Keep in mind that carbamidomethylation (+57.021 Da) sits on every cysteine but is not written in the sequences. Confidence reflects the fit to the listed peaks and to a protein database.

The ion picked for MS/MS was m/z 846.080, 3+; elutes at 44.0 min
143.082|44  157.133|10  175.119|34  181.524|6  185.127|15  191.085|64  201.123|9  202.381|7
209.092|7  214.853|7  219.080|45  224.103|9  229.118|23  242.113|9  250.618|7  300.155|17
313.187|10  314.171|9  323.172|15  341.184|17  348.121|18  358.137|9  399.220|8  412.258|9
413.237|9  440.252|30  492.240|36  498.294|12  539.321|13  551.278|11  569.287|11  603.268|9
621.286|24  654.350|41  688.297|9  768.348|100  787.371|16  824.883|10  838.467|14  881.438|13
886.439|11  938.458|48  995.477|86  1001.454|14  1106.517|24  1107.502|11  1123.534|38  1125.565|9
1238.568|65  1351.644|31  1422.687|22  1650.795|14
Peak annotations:
157.133,int IA-CO
175.119,y1+
185.127,int IA
191.085,a2+
201.123,int DI-CO
219.080,b2+
224.103,int PGS-H2O
229.118,int DI
242.113,int PGS
300.155,int DIA
314.171,int VVD
341.184,int PGSV
348.121,b3+
358.137,int DQGG
413.237,int VVVD
440.252,int PGSVV
492.240,y4+
539.321,int PGSVVV
603.268,y5-H2O+
621.286,y5+
688.297,b7+
768.348,y6+
787.371,b8+
881.438,y7+
886.439,b9+
938.458,y8+
995.477,y9+
1001.454,b10+
1106.517,y10-NH3+
1123.534,y10+
1238.568,y11+
1351.644,y12+
1422.687,y13+
1650.795,y15+
Likeliest peptide: SMEPGSVVVDIAIDQGGIFETTDR - 0.99
Mods: none | Molecular formula: C108H174N28O40S | Calculated monoisotopic mass: 2535.2163 Da | Intensity explained: 79% | Bonds covered: 17 of 23 | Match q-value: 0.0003 | Order taken from the database: S1-M2, P4-V7, T21-D23

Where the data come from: Proteolytic enzyme: trypsin. Recorded with HCD fragmentation (instrument: Q Exactive HF).